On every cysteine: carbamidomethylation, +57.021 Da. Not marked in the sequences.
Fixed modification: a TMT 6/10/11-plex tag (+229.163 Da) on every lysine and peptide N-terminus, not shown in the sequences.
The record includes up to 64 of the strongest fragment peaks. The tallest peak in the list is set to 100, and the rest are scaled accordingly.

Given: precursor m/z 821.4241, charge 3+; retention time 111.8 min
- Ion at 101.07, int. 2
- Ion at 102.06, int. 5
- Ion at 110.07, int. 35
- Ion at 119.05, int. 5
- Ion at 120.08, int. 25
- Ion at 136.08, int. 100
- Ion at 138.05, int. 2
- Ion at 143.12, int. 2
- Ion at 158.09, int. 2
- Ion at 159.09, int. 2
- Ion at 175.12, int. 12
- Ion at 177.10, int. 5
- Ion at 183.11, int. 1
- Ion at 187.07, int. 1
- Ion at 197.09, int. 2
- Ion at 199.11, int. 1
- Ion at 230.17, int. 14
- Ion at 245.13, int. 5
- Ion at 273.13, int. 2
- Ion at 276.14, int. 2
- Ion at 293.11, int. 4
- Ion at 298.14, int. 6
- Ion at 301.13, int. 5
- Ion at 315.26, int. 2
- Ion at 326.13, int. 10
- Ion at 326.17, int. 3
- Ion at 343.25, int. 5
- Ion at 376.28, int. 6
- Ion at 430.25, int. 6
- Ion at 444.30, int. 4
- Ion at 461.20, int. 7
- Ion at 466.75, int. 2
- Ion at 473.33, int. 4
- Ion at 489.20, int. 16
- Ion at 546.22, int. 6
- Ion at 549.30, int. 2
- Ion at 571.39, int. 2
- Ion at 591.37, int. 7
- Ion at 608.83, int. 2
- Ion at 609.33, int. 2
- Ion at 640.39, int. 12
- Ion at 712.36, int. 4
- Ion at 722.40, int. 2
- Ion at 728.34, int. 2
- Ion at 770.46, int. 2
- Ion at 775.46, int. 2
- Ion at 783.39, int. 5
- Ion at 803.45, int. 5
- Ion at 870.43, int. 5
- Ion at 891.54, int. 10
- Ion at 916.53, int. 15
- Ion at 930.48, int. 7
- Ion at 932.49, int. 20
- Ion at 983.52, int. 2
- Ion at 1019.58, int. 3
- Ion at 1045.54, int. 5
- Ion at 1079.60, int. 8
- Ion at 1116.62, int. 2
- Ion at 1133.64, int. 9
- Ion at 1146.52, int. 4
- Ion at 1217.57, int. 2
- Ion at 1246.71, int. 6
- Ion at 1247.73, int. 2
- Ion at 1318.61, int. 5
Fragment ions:
imm E: 102.06
imm F: 120.08
imm Y: 136.08
y1-NH3+: 158.09
y1+: 175.12
intact tag: 230.17
YE internal: 293.11
b2+: 430.25
y5+: 549.30
b4+: 640.39
y6+: 712.36
a5+: 775.46
y7+: 783.39
b5+: 803.45
y8+: 930.48
b6+: 932.49
y10+: 1146.52
y11+: 1217.57
y12+: 1318.61
Assignment: AEPLYELVTATDFAYSSTVR
Estimated confidence: high
Modifications: only the fixed ones
Precursor mass error: -3.0 ppm
Matched intensity: 51%
Bond coverage: 12 of 19
Protein: MACPF domain-containing protein (DNER, A0ABI8A6C1)
Measured neutral mass: 2461.250 Da
Order taken from the database: A1-E2, P3-L4, L7-V8, T11-D12, S16-V19

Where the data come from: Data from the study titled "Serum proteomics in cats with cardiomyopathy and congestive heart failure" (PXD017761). Sample from Felis catus. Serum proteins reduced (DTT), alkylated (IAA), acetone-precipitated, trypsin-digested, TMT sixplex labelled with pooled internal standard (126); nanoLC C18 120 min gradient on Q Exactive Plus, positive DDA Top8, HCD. Sample conditions: material: serum. Enzyme: trypsin.